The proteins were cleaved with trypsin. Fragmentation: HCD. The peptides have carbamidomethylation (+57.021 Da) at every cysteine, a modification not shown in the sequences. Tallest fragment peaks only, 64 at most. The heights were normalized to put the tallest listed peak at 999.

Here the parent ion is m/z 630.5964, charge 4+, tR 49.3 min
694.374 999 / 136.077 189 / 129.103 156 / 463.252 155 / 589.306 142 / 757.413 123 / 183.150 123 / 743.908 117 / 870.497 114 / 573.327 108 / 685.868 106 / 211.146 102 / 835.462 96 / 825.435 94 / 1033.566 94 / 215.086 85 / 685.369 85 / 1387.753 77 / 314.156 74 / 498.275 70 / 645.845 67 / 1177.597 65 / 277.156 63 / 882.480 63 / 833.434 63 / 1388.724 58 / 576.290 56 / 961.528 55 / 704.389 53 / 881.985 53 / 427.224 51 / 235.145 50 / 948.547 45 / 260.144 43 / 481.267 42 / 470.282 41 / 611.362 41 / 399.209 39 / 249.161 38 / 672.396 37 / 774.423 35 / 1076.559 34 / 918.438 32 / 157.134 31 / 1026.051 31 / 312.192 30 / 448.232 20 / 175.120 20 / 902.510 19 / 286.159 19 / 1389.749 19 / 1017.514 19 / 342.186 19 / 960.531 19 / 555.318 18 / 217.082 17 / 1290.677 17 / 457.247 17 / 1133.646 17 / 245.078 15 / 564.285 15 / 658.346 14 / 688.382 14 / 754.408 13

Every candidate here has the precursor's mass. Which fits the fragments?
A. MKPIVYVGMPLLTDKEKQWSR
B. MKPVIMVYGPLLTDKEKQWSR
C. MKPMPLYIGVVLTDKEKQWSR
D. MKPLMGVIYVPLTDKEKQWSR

D
The counts of b and y ions that match are 14 for A, 13 for B, 14 for C and 24 for D.

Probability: 99%
What each peak is: 175.120 y1, 448.232 y3, 576.290 y4, 704.389 y5, 833.434 y6, 961.528 y7, 481.267 y7++, 1076.559 y8, 1177.597 y9, 589.306 y9++, 1290.677 y10, 645.845 y10++, 1387.753 y11, 694.374 y11++, 463.252 y11+++, 743.908 y12++, 825.435 y13++, 881.985 y14++, 260.144 b2, 470.282 b4, 658.346 b6, 757.413 b7, 870.497 b8, 1033.566 b9, 685.369 y11-H2O++, 685.868 y11-NH3++, 835.462 b15-NH3++, 183.150 PL-CO internal, 211.146 PL internal, 217.082 TD internal, 249.161 IY-CO internal, 277.156 IY internal, 312.192 PLT internal, 342.186 PLM internal, 399.209 PLMG internal, 427.224 PLTD internal, 498.275 PLMGV internal, 555.318 PLTDK internal, 611.362 PLMGVI internal, 136.077 immonium Y, 882.480 y14++ M+1